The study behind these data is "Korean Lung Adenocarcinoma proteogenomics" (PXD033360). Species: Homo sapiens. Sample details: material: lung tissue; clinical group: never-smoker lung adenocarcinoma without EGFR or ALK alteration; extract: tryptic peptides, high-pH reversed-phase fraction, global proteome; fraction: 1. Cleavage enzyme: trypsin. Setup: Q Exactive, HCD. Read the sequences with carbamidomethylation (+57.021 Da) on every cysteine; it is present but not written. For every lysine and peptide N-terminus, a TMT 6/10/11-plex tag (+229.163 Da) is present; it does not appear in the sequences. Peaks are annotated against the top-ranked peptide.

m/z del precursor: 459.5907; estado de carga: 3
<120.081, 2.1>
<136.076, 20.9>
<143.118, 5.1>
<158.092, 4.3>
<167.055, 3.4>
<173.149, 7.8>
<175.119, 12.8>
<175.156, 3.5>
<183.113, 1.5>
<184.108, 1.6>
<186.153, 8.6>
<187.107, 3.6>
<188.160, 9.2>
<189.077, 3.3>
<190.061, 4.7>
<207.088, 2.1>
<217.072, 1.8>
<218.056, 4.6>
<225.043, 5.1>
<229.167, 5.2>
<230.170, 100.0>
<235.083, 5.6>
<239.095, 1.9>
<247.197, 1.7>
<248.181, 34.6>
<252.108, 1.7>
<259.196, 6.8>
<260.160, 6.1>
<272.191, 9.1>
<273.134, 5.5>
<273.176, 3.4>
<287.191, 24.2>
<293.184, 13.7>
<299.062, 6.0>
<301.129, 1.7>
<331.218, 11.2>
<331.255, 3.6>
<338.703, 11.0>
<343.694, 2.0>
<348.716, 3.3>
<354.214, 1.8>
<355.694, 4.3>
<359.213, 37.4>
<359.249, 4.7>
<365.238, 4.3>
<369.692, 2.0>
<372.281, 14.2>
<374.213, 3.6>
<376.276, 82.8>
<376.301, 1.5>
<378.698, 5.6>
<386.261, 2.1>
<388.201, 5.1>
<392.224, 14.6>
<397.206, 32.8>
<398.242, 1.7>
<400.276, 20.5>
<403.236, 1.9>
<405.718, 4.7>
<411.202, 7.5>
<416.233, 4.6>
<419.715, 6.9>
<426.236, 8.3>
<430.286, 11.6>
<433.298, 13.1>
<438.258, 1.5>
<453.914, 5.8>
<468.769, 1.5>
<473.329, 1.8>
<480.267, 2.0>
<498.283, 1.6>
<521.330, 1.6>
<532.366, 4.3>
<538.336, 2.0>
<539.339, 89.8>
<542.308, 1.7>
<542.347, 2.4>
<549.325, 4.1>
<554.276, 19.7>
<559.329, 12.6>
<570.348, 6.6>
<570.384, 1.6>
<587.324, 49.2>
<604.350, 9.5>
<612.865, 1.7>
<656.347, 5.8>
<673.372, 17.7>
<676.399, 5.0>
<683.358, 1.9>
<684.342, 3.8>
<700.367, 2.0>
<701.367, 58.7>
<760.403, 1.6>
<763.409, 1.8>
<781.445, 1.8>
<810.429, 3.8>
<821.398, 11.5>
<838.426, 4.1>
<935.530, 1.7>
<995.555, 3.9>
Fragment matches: 136.076 Y immonium, 230.170 intact tag, 252.108 internal-NH, 273.134 internal-HY-28, 301.129 internal-HY, 331.218 a_1, 338.703 y_3^2+, 359.213 b_1, 359.249 y_1-17, 376.276 y_1, 411.202 b_5-17^2+, 419.715 b_5^2+, 430.286 a_2, 453.914 parent-17^3+, 521.330 y_2-18, 539.339 y_2, 559.329 a_3, 587.324 b_3, 673.372 a_4, 676.399 y_3, 683.358 b_4-18, 684.342 b_4-17, 701.367 b_4, 810.429 a_5, 821.398 b_5-17, 838.426 b_5
Best hit: EVENHYK
Estimated confidence: 0.98
Modified residues: only the fixed ones
Precursor error: +0.1 ppm
Matched intensity: 56%
Backbone bonds with an ion: 5 of 6
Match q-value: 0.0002
Protein: Histone PARylation factor 1 (HPF1, Q9NWY4)
Location: 40-46